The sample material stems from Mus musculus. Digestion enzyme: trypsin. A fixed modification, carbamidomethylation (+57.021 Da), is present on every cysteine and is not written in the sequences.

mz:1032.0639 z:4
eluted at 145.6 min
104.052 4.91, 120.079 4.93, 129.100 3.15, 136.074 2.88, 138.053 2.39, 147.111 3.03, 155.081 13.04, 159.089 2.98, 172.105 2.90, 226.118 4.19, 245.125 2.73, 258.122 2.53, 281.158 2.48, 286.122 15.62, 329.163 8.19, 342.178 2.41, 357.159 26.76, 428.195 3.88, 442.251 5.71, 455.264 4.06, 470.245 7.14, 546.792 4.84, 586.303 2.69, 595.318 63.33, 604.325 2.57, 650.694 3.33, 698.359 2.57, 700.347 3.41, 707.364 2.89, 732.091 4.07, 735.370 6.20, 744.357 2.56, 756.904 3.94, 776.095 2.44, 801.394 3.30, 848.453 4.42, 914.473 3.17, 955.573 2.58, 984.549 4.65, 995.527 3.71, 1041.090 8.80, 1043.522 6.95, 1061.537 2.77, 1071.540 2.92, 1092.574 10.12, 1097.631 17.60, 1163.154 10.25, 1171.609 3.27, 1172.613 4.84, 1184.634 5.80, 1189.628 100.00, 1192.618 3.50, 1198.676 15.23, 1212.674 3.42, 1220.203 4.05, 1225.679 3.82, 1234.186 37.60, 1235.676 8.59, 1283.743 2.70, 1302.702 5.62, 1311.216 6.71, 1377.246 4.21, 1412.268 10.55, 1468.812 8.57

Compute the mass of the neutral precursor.
M = (m/z − 1.00728) × 4 = 4124.226 Da.

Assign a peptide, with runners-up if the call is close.
LGESTNAAKQAITQVVISRILMAAPGMAIPPFIMNTLEK (near certain)

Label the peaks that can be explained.
imm(M) = 104.052; imm(F) = 120.079; y1 = 147.111; int. PG = 155.081; int. APG = 226.118; int. PGM = 286.122; int. APGM = 357.159; int. IPPF = 455.264; int. PGMAI = 470.245; y9²⁺ = 546.792; int. PPFIM = 586.303; y10²⁺ = 595.318; y5 = 604.325; b14-H2O²⁺ = 698.359; int. PPFIMN = 700.347; b14²⁺ = 707.364; b21³⁺ = 732.091; y6 = 735.370; b8 = 744.357; b15²⁺ = 756.904; y7 = 848.453; b19²⁺ = 984.549; y8 = 995.527; b20²⁺ = 1041.090; b11 = 1071.540; y9 = 1092.574; b21²⁺ = 1097.631; b22²⁺ = 1163.154; y10-H2O = 1171.609; y10-NH3 = 1172.613; b12 = 1184.634; y10 = 1189.628; y22-NH3²⁺ = 1192.618; b23²⁺ = 1198.676; b24-NH3²⁺ = 1225.679; b24²⁺ = 1234.186; y11 = 1302.702; b26²⁺ = 1311.216; b28²⁺ = 1412.268; b29²⁺ = 1468.812

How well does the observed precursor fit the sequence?
+1.6 ppm, based on a calculated m/z of 1032.0623.

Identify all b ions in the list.
b8, b11, b12, b14, b15, b19, b20, b21, b22, b23, b24, b26, b28 and b29.